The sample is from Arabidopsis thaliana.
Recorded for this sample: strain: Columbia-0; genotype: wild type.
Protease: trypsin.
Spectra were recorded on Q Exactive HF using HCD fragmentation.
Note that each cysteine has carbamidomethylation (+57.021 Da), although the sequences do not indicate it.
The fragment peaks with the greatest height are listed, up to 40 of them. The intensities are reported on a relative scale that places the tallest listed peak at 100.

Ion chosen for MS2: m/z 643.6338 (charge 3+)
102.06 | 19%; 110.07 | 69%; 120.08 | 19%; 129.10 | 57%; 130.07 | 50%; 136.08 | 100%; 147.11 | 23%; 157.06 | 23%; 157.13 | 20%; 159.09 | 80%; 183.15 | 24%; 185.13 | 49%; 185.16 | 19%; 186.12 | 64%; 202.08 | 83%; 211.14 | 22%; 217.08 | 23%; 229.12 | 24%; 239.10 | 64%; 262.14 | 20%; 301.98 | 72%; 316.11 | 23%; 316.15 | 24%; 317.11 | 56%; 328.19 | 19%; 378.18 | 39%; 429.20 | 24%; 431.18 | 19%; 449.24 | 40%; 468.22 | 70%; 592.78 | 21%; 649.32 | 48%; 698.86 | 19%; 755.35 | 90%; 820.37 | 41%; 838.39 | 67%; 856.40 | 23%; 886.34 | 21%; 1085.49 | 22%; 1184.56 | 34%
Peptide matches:
#1 SNDSEVIVDNEHGLSADK, probability 0.99
Chemical formula: C78H125N23O34; Precursor error: +1.9 ppm; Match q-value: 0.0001
Fragment ions:
y1 +K 147.11
y2 +D 262.14
y10 1085.49
y11 +V 1184.56
y11 2+ 592.78
y12 2+ +I 649.32
y13 2+ +V 698.86
b2 +SN 202.08
b3 +D 317.11
b14 2+ 755.35
y1-H2O 129.10
y3-NH3 316.15
internal IVD 328.19
internal DSEV 431.18
Imm-E 102.06
Imm-H 110.07